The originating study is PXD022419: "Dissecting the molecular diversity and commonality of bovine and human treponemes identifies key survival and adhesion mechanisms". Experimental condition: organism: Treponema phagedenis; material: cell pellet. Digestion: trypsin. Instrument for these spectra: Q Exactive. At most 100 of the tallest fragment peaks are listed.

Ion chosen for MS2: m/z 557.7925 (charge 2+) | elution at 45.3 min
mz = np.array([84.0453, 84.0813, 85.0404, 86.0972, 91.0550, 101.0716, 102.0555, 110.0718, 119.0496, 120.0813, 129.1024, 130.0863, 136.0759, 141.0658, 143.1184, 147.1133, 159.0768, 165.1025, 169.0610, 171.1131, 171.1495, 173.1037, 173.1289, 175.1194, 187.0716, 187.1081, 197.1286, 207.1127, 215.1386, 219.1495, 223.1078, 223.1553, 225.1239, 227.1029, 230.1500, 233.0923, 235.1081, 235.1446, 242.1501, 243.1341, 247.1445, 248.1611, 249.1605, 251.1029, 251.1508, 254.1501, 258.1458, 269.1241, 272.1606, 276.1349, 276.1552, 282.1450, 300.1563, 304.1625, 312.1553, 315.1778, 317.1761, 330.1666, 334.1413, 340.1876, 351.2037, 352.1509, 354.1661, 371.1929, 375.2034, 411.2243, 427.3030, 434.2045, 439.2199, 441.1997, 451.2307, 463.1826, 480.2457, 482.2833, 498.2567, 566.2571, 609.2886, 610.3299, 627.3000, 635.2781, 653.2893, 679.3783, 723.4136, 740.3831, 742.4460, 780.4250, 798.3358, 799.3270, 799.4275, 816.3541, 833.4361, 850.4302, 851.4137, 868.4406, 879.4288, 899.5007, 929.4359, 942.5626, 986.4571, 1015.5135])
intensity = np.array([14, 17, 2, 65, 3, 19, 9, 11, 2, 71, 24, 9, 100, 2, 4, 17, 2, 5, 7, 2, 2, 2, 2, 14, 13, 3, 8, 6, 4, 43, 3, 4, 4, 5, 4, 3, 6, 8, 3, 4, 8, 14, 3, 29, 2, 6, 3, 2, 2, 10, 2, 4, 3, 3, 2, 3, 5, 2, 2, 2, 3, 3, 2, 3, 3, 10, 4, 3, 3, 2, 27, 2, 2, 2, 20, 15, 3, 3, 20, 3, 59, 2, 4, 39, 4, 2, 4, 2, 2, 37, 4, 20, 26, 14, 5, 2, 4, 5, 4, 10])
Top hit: VFQLESYTK
Confidence in the match: secure
Runners-up: none found
Elemental formula: C52H79N11O16
Monoisotopic mass: 1113.5706 Da
Precursor error: -0.2 ppm
Matched intensity: 64%
Bonds covered: 8 of 8
Source protein: SAM-dependent methyltransferase (FUT82_15360, A0A0B7GUV2)
Precursor neutral mass: 1113.570 Da
What each peak is:
  136.0759 immonium Y
  120.0813 immonium F
  86.0972 immonium L/I
  219.1495 a2
  740.3831 y6
  251.1029 SY internal
  851.4137 y7-NH3
  129.1024 y1-H2O
  850.4302 y7-H2O
  627.3000 y5
  498.2567 y4
  101.0716 immonium Q
  147.1133 y1
  84.0813 immonium K-NH3
  868.4406 y7
  248.1611 y2
  84.0453 immonium E-H2O
  276.1349 FQ internal
  411.2243 y3
  1015.5135 y8
  102.0555 immonium E
  130.0863 y1-NH3
  247.1445 b2
  215.1386 LE-CO internal
  230.1500 y2-H2O
  225.1239 LE-H2O internal
  243.1341 LE internal
  223.1078 SY-CO internal
  375.2034 b3
  609.2886 y5-H2O
  352.1509 SYT internal
  233.0923 SY-H2O internal
  242.1501 QL internal
  371.1929 QLE internal
  480.2457 y4-H2O
  330.1666 LES internal
  312.1553 LES-H2O internal
  334.1413 SYT-H2O internal
Probably co-isolated: EGLYSDFER (2+), giving y1 175.1194, b2 187.0716, b3 300.1563, y2 304.1625, y3 451.2307, y4 566.2571, y5 653.2893, y6 816.3541, y7 929.4359, y8 986.4571